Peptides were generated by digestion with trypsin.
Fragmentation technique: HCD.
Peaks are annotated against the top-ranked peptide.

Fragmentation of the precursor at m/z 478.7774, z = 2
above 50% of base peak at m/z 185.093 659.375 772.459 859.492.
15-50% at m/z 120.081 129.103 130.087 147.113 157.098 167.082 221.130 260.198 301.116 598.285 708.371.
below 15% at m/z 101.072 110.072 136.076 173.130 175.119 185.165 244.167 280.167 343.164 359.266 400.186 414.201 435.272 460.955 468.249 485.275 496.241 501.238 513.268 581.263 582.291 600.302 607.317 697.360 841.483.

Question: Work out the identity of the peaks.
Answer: 147.113 (y1), 260.198 (y2), 359.266 (y3), 659.375 (y6), 772.459 (y7), 859.492 (y8), 185.093 (b2), 598.285 (b6), 697.360 (b7), 129.103 (y1-H2O), 130.087 (y1-NH3), 841.483 (y8-H2O), 167.082 (b2-H2O), 280.167 (b3-H2O), 581.263 (b6-NH3), 157.098 (a2), 301.116 (internal-GNE), 343.164 (internal-NEV), 400.186 (internal-GNEV), 414.201 (internal-IGNE)

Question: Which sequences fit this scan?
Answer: PSIGNEVLK (0.99)